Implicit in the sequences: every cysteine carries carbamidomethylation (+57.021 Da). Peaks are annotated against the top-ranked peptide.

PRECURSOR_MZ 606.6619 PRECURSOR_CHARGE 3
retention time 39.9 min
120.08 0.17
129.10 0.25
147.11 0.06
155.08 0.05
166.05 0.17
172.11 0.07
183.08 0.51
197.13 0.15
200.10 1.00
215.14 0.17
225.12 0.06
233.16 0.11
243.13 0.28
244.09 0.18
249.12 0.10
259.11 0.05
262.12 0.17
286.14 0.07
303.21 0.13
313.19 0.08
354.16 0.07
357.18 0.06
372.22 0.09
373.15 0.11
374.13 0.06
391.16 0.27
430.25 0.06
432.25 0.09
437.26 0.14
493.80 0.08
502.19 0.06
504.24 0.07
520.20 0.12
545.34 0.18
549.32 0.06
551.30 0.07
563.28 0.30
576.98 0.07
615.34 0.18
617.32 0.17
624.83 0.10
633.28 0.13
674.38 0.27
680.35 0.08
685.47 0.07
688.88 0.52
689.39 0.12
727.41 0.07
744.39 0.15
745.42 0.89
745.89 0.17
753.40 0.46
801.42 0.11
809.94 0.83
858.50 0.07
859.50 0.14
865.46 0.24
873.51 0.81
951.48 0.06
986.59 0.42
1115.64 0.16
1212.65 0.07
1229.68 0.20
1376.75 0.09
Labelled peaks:
  120.08 Imm-F
  129.10 y1-H2O
  147.11 y1
  172.11 a2
  183.08 b2-NH3
  200.10 b2
  215.14 internal LE-CO
  225.12 internal LE-H2O
  243.13 internal LE
  244.09 internal NQ(deam)
  262.12 internal FN
  303.21 y2
  313.19 b3
  357.18 internal NQ(deam)I
  373.15 internal EFN-H2O
  391.16 internal EFN
  432.25 y3
  437.26 y7++
  493.80 y8++
  504.24 internal LEFN
  520.20 internal EFNQ(deam)
  545.34 y4
  549.32 y9-H2O++
  615.34 y10++
  674.38 y5
  688.88 y11++
  727.41 y6-H2O
  744.39 y12-H2O++
  745.42 y6
  753.40 y12++
  809.94 y13++
  865.46 y14-NH3++
  873.51 y7
  986.59 y8
  1115.64 y9
  1212.65 y10-NH3
  1229.68 y10
  1376.75 y11
Proposed sequence: AQLEFNQ(deam)IKAEIERK (prob. 95%)
Modified residues: deamidation on Q7; Formula: C80H132N22O26; Theoretical neutral mass: 1816.9683 Da; Mass error: -2.4 ppm; Matched intensity: 78%; Observed mass: 1816.964 Da

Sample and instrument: The sample originates from Homo sapiens. Recorded for this sample: clinical group: histologically normal; time: fetal; material: heart; extract: basic reversed-phase peptide fractionation; method: basic reversed-phase fractionation, LTQ Orbitrap Elite; fraction: 18. Proteolytic enzyme: trypsin. Fragmentation method: HCD.